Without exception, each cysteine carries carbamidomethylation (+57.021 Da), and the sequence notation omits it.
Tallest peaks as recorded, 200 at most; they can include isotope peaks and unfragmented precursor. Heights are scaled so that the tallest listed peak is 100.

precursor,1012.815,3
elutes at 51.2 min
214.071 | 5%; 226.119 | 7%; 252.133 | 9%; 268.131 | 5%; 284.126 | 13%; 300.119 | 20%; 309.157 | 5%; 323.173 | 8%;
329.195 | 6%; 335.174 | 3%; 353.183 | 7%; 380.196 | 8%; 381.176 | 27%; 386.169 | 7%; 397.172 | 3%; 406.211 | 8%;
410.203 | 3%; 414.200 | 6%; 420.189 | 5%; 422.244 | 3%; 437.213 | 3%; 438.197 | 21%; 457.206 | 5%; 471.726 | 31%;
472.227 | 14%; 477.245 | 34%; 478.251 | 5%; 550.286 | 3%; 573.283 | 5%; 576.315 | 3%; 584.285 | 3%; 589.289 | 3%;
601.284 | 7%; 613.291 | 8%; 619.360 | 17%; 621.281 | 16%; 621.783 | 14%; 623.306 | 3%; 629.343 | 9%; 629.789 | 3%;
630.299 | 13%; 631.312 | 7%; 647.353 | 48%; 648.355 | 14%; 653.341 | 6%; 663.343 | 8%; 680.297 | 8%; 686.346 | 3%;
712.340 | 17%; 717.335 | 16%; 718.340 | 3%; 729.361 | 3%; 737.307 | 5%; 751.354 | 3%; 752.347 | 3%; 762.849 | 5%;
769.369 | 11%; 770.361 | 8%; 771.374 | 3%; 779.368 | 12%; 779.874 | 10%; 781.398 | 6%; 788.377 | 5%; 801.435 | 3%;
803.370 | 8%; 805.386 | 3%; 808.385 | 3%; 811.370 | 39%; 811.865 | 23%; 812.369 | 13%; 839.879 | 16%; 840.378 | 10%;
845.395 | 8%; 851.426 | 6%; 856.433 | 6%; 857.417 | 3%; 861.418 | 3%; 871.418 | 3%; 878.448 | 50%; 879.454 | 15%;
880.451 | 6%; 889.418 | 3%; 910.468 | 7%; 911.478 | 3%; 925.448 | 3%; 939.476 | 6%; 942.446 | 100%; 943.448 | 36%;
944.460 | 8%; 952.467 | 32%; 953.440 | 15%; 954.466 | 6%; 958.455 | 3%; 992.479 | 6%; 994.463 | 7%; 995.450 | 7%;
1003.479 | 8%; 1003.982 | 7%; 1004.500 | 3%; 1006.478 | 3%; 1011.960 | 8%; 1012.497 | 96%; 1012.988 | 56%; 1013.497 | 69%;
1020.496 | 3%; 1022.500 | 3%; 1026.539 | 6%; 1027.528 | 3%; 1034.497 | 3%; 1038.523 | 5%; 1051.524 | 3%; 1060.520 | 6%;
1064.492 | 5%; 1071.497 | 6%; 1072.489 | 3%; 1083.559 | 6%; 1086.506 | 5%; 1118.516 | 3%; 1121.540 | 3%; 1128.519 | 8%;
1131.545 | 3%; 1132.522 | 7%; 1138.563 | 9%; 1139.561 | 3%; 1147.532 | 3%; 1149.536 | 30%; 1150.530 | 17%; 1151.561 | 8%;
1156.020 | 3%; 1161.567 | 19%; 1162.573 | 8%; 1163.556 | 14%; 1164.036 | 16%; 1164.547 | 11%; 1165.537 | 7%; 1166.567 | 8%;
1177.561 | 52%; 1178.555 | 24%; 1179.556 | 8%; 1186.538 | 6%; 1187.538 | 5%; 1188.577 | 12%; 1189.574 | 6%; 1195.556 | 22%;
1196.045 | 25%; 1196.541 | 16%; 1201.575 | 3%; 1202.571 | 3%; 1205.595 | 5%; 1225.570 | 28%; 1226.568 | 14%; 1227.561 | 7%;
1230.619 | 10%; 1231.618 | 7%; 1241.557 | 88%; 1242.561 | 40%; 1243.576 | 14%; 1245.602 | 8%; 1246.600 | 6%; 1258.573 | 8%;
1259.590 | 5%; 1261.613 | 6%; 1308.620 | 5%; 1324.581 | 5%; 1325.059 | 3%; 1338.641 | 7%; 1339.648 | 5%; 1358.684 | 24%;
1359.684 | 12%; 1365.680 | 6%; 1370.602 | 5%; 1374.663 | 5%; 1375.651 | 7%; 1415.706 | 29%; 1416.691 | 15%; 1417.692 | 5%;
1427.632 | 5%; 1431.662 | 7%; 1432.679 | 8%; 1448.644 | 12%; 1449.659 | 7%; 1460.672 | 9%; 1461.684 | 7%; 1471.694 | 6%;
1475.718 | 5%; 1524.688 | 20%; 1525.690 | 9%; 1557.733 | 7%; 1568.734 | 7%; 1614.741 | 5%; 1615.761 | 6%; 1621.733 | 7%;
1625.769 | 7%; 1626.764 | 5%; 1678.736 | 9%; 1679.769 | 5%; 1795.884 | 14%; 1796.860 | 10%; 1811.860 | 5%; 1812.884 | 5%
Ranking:
1. GLPGPPGAPGPQGFQGPPGEP(ox)GEPGASGPM(ox)GPR (35%)
2. GLPGPPGAPGPQGFQGPPGEP(ox)GEPGASGP(ox)MGPR (35%)
Fragment assignments for the leading candidate: 226.119 internal PQ, 252.133 internal PGP, 284.126 internal PGE, 300.119 internal GEP(ox), 309.157 internal GPPG, 323.173 internal PPGA, 329.195 y3, 380.196 internal PGPQ, 381.176 internal PPGE, 397.172 internal PGEP(ox), 406.211 internal PGPPG, 414.200 y9-H2O(2+), 422.244 b5, 437.213 internal PGPQG, 471.726 y10(2+), 472.227 y10(2+) 13C, 477.245 internal PGPPGA, 478.251 internal PGPPGA 13C, 573.283 y5, 576.315 b7, 584.285 internal PGPQGF, 619.360 a8, 621.281 y13(2+), 621.783 y13(2+) 13C, 629.343 b8-H2O, 630.299 y6, 647.353 b8, 648.355 b8 13C, 653.341 y7-CH4SO, 717.335 y7, 718.340 y7 13C, 762.849 y16(2+), 770.361 y8-H2O, 779.368 y17-CH4SO(2+), 779.874 y17-CH4SO(2+) 13C, 781.398 y9-CH4SO, 788.377 y8, 801.435 b10, 811.370 y17(2+), 811.865 y17(2+) 13C, 812.369 y17(2+) 13C2, 839.879 y18(2+), 840.378 y18(2+) 13C, 845.395 y9, 878.448 y10-CH4SO, 879.454 y10-CH4SO 13C, 880.451 y10-CH4SO 13C2, 942.446 y10, 943.448 y10 13C, 944.460 y10 13C2, 1026.539 b12, 1071.497 y11, 1083.559 b13, 1086.506 y23-CH4SO(2+), 1118.516 y23(2+), 1128.519 y12, 1163.556 y25-CH4SO(2+), 1177.561 y13-CH4SO, 1178.555 y13-CH4SO 13C, 1179.556 y13-CH4SO 13C2, 1186.538 y25-H2O(2+), 1195.556 y25(2+), 1230.619 b14, 1231.618 b14 13C, 1241.557 y13, 1242.561 y13 13C, 1358.684 b15, 1359.684 b15 13C, 1370.602 y14, 1415.706 b16, 1427.632 y15, 1460.672 y16-CH4SO, 1461.684 y16-CH4SO 13C, 1524.688 y16, 1525.690 y16 13C, 1557.733 y17-CH4SO, 1621.733 y17, 1678.736 y18, 1795.884 b20

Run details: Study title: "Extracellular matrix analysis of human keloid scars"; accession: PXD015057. Derived from Homo sapiens. Sample details: material: dermis (de-epithelialized skin); extract: 4 M guanidine hydrochloride (integral ECM fraction). Protease: trypsin. Recorded on Q Exactive.